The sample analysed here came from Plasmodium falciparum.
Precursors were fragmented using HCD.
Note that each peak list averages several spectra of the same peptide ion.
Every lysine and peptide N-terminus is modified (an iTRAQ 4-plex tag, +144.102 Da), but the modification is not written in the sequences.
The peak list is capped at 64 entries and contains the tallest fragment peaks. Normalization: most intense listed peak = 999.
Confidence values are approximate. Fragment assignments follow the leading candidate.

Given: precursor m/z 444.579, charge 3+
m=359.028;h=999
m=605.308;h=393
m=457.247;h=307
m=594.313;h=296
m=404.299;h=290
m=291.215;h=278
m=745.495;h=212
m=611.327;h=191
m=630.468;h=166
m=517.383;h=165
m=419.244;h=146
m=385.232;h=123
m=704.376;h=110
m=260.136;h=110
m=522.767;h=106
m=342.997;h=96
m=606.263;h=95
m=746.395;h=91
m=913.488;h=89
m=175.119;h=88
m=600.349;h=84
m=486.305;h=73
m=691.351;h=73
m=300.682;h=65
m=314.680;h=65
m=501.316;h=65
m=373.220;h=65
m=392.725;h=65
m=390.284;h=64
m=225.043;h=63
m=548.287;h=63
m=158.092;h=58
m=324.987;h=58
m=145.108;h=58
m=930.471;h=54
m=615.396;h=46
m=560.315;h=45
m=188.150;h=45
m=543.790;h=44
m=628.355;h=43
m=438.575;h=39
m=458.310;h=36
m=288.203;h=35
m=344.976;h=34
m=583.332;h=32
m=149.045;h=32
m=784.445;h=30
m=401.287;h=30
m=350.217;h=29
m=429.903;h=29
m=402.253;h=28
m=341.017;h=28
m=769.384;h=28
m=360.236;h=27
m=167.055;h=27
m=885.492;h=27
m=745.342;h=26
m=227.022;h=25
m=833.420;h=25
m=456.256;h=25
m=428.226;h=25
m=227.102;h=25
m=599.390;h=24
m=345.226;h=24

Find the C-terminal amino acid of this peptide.
Arginine (R)

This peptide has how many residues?
Its length is 10 residues.

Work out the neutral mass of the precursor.
Using (m/z − 1.00728) × 3, the mass is 1330.715 Da.

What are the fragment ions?
y1 = 175.119, y2 = 288.203, y3 = 419.244, y4 = 548.287, y5 = 605.308, y6 = 704.376, y7 = 833.420, y8 = 930.471, y9^2 = 543.790, b4 = 628.355, b4^2 = 314.680, b6 = 784.445, b6^2 = 392.725, b7 = 913.488, b7^2 = 457.247, b8^2 = 522.767, y1-NH3 = 158.092, b2-NH3 = 385.232, b4-NH3 = 611.327, a7 = 885.492, precursor-H2O^3 = 438.575, tag ion = 145.108

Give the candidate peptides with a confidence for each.
TRPEVGEMLR (0.99)